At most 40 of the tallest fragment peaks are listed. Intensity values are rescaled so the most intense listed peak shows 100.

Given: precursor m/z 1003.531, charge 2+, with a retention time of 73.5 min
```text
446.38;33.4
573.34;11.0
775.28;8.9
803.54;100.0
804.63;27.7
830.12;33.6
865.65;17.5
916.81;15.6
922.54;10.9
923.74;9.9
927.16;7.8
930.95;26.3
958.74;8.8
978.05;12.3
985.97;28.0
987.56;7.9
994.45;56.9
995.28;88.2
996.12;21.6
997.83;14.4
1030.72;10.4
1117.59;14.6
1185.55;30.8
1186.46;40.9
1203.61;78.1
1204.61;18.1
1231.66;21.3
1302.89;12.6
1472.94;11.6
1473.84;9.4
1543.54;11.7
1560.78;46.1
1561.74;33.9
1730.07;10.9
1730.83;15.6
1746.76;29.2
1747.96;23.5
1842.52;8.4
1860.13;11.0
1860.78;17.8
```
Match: EFAWGLANSNLPFLWIK
Probability: 99%
Calculated mass: 2005.0462 Da | Intensity explained: 67% | Observed mass: 2005.047 Da | Residues the ladder does not order: E1-F2, G5-L6, P12-L14
Fragment assignments: 803.54: y6 | 1203.61: b11 | 994.45: prec-H2O++ | 1560.78: b14 | 1561.74: b14 iso1 | 830.12: y14++ | 446.38: y3 | 1185.55: b11-H2O | 1746.76: b15 | 804.63: y6 iso1 | 1747.96: b15 iso1 | 1231.66: y10 | 1204.61: b11 iso1 | 865.65: y15++ | 916.81: y7 | 1117.59: y9 | 1302.89: y11 | 1472.94: y13 | 573.34: b5-H2O | 1860.13: b16 | 1730.07: y15 | 1030.72: y8 | 1473.84: y13 iso1 | 775.28: b7

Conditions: Recorded for this sample: organism: Glycine max. The enzyme used for digestion was trypsin. Instrument used: LTQ Orbitrap. Fragments were measured at unit resolution, so match them within 0.5 m/z.